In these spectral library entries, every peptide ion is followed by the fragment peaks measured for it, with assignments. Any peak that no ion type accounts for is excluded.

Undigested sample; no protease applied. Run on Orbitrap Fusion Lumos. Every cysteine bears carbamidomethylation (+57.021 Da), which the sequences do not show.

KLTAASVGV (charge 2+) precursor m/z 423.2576
118.086 49 y1
157.097 18 y2-H2O
159.112 10 int(SV-CO)
173.092 5 int(TA)
175.107 100 y2
187.107 4 int(SV)
214.192 4 a2
242.186 4 b2
244.129 5 int(TAA)
331.160 10 int(TAAS)
343.233 5 b3
357.213 4 int(LTAA)
414.271 7 b4
457.314 6 a5
485.307 17 b5
544.346 10 a6
554.328 42 b6-H2O
572.339 66 b6
643.414 14 a7
653.394 14 b7-H2O
671.405 22 b7
700.436 5 a8
710.420 5 b8-H2O
728.427 23 b8
Match probability: 0.99

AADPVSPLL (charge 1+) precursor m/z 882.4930
115.086 5 a2
143.081 5 b2
230.112 6 a3
245.185 23 y2
258.107 35 b3
266.149 35 int(PVS-H2O)
280.164 4 int(SPL-H2O)
284.122 7 int(ADP)
284.159 77 int(PVS)
298.175 32 int(SPL)
312.154 27 int(DPV)
342.237 100 y3
355.160 39 b4
381.211 5 int(PVSP)
383.191 4 int(ADPV)
399.185 16 int(DPVS)
411.259 7 y4-H2O
426.233 20 a5
429.269 61 y4
454.228 25 b5
494.294 8 int(PVSPL)
523.249 15 b6-H2O
541.260 42 b6
607.381 4 y6-H2O
625.389 17 y6
751.396 6 b8
Match probability: 0.99

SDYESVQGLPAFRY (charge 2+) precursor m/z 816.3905
120.080 4 immonium F
136.076 33 immonium Y
203.066 3 b2
265.117 4 int(YE-CO)
293.112 12 int(YE)
338.181 5 y2
366.128 10 b3
477.160 4 b4-H2O
495.172 8 b4
564.192 9 b5-H2O
582.207 7 b5
636.313 5 y5-NH3
653.338 100 y5
663.262 10 b6-H2O
766.420 10 y6
823.444 74 y7
934.474 8 y8-NH3
951.502 83 y8
1050.570 22 y9
1137.605 43 y10
1266.651 8 y11
Match probability: 0.99